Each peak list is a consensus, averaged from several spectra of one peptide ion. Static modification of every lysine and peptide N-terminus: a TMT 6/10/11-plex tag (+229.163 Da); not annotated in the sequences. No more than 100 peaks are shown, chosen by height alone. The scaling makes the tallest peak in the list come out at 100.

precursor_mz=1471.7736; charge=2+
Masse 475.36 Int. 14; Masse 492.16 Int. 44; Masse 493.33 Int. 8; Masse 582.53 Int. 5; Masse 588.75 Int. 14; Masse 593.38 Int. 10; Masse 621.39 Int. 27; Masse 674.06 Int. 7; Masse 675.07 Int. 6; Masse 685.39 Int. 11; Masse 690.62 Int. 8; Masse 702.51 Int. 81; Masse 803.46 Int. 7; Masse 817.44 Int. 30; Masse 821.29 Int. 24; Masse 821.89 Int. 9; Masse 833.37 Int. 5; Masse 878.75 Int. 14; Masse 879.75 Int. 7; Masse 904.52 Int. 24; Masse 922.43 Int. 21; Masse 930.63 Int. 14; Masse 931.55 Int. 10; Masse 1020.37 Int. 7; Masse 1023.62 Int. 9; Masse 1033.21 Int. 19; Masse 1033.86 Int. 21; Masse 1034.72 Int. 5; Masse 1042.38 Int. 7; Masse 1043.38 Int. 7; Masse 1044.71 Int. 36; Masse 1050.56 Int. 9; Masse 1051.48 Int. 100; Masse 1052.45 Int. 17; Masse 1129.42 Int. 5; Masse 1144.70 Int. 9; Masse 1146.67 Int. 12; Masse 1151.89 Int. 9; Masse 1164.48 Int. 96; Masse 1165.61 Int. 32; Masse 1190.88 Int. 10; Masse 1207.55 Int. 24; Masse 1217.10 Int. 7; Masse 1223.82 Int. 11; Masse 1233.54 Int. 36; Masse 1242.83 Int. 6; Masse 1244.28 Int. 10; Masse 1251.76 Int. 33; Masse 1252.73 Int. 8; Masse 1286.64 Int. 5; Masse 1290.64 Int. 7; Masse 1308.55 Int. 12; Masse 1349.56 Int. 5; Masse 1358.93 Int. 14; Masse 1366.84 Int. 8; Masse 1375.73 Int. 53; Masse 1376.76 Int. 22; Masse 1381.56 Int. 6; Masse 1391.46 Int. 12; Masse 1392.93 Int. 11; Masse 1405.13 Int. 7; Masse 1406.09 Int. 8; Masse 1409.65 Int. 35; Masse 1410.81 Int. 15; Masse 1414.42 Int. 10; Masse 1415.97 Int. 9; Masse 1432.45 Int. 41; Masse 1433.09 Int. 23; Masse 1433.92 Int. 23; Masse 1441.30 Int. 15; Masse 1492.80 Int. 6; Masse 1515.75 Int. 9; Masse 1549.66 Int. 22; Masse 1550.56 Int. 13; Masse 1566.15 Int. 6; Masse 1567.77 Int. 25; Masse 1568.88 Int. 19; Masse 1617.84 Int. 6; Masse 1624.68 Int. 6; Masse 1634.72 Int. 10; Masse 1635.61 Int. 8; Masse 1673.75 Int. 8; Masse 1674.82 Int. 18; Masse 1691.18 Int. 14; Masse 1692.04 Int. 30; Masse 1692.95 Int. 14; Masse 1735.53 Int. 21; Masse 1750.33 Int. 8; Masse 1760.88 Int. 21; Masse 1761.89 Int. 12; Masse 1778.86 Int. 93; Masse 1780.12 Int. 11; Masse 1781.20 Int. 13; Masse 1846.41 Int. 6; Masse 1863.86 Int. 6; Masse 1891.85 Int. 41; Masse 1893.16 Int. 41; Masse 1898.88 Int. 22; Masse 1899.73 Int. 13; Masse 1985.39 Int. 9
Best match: FDESLTEISGTTGPAYNIDNLVK, probability 99%
Molecular formula: C125[13C]8H210N28[15N]2O44
Bonds covered: 17 of 22
Residues the ladder does not order: F1-D2, S4-L5, P14-A15, N20-L21, V22-K23
Ions assigned:
y_2: 475.36
b_2: 492.16
b_2 13C: 493.33
a_3: 593.38
b_3: 621.39
y_4-NH3: 685.39
y_4: 702.51
b_5-H2O: 803.46
y_5: 817.44
b_5: 821.29
b_6-H2O: 904.52
b_6: 922.43
y_6: 930.63
y_6 13C: 931.55
a_7: 1023.62
y_7: 1044.71
b_7: 1051.48
b_7 13C: 1052.45
b_8-H2O: 1146.67
b_8: 1164.48
b_8 13C: 1165.61
y_8: 1207.55
y_21-H2O++: 1217.10
b_9-H2O: 1233.54
b_9: 1251.76
b_9 13C: 1252.73
b_10-H2O: 1290.64
b_10: 1308.55
y_10: 1375.73
y_10 13C: 1376.76
a_11: 1381.56
b_11: 1409.65
b_11 13C: 1410.81
y_11: 1432.45
b_12-H2O: 1492.80
y_12-H2O: 1515.75
b_13-H2O: 1549.66
b_13-H2O 13C: 1550.56
b_13: 1567.77
b_13 13C: 1568.88
y_13-NH3: 1617.84
y_13: 1634.72
y_13 13C: 1635.61
y_14-H2O: 1673.75
y_14-NH3: 1674.82
y_14: 1692.04
y_14 13C: 1692.95
y_15-H2O: 1760.88
y_15-H2O 13C: 1761.89
y_15: 1778.86
y_16: 1891.85
b_16: 1898.88
b_16 13C: 1899.73

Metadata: The sample analysed here came from Zea mays. The spectra were recorded with CID fragmentation. MS2 resolution: low (0.5 m/z tolerance).